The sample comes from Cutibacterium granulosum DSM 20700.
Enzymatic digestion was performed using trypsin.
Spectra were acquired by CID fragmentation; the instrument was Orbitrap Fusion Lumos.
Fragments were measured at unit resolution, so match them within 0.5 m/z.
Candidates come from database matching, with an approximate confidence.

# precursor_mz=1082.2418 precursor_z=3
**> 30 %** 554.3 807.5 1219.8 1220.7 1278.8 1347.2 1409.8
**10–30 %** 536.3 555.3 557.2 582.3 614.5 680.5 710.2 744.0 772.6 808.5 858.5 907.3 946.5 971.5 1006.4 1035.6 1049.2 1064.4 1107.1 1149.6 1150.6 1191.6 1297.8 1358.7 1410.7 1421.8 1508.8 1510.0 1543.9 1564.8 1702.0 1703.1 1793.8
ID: YLVSPERYPELAALVGEHADNLPGVPGVGPK
Confidence in the match: very likely
Elemental formula: C148H230N38O44 | Monoisotopic mass: 3243.6928 Da | Precursor mass error: +3.3 ppm | Explained intensity: 57% | Residues whose order the peaks leave open: Y1-E6, R7-E10, L11-A12, A13-V15, E17-H18, D20-L22, P23-V25, P26-K31
Assigned peaks: {"y6-18": 536.3, "y6": 554.3, "y6 iso1": 555.3, "b12^2": 710.2, "y15^2": 744.0, "y16^2": 772.6, "y9": 807.5, "y9 iso1": 808.5, "y21^2": 1006.4, "y12": 1149.6, "y12 iso1": 1150.6, "y24-18^2": 1191.6, "b22^2": 1219.8, "y13": 1220.7, "y25^2": 1278.8, "y16": 1543.9, "b15": 1702.0, "b15 iso1": 1703.1}